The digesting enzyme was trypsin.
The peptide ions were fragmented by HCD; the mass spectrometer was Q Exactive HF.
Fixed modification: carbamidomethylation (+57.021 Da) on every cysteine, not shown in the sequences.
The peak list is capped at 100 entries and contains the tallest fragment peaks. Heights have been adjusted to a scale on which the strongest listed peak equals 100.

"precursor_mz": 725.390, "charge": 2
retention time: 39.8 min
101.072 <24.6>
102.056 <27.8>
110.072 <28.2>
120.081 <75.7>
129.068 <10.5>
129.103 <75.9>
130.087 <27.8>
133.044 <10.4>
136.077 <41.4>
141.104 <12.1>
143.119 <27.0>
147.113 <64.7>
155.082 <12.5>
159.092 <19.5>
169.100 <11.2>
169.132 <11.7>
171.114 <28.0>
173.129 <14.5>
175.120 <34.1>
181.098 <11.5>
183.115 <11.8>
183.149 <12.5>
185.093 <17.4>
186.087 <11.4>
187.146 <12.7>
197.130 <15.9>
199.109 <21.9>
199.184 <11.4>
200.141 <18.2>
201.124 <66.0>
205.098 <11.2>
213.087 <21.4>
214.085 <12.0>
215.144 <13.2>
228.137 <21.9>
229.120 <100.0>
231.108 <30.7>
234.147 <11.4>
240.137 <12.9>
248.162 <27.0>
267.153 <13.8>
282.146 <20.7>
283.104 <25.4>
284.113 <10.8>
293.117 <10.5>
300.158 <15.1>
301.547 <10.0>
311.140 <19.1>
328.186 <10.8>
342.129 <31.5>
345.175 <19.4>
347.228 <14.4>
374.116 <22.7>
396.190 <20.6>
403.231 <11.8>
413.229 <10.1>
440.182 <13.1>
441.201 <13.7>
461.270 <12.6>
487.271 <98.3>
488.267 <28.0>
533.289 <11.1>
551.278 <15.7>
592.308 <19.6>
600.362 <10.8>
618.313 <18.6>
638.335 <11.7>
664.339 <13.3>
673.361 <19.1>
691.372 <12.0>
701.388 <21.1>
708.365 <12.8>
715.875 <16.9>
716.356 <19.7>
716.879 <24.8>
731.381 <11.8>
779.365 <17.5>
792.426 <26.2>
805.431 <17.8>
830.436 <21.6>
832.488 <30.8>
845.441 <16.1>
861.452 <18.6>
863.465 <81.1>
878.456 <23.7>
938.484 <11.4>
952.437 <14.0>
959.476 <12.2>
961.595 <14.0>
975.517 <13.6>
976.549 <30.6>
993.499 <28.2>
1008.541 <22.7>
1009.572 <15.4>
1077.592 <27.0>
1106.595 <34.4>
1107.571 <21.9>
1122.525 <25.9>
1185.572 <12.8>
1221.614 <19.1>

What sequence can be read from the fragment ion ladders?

The 2+ precursor ion, m/z 725.390, has neutral mass 1448.765 Da.

y series, read from the C-terminus, beginning at water plus a proton (19.018):
y1 147.113: +128.095 = K
y2 234.147: +87.034 = S
y3 347.228: +113.081 = L/I
y4 461.270: +114.042 = N
y5 592.308: +131.038 = M
y6 691.372: +99.064 = V
y7 792.426: +101.054 = T
y8 863.465: +71.039 = A
y9 976.549: +113.084 = L/I
y10 1077.592: +101.043 = T
Step from the last y ion to MH+: 372.18 = a gap, not read here

Result: <372.18>TLATVMNLSK, incomplete where a mass is shown. I and L are not distinguished.

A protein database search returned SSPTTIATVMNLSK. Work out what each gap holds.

The gap of 372.18 is SSPT, calculated 372.164.
Total: 1448.754 Da calculated, 1448.765 Da from the precursor.

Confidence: secure
Assignments: y1-H2O (129.103), y1-NH3 (130.087), y1 (147.113), y2 (234.147), y3 (347.228), y4 (461.270), y5 (592.308), y6-H2O (673.361), y6 (691.372), p-NH3++ (716.879), y7 (792.426), y8-H2O (845.441), y8 (863.465), y9 (976.549), y10 (1077.592)